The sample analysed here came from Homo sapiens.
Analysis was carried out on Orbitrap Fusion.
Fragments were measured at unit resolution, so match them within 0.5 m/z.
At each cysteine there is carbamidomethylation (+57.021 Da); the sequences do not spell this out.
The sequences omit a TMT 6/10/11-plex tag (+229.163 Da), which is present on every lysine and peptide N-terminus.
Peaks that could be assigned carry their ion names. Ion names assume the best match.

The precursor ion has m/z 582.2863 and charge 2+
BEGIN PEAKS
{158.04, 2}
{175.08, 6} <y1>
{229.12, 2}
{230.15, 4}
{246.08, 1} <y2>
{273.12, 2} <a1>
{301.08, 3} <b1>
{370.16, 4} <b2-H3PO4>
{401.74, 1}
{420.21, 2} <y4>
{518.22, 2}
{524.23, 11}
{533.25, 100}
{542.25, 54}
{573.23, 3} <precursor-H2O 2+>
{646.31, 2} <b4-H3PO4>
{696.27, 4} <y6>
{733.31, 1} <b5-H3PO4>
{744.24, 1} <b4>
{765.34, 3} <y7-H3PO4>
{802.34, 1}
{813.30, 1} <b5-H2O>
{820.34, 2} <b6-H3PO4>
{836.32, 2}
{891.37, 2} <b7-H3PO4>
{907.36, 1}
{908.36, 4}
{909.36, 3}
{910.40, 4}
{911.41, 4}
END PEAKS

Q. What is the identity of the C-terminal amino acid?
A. R (arginine).

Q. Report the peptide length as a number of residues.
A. Its length is 8 residues.

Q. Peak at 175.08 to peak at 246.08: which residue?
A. Delta = 71.00; match: alanine (A) (residue mass 71.04).

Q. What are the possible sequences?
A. AS(ph)YISSAR (confidence 99%)

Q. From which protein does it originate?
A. Triokinase/FMN cyclase (TKFC, Q3LXA3), residues 544 to 551.

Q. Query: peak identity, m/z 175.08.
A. The peak at m/z 175.08 belongs to y1, i.e. the last residue (R), charge 1+.

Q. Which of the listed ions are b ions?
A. b1 and b4.

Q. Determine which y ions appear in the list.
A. y1, y2, y4 and y6.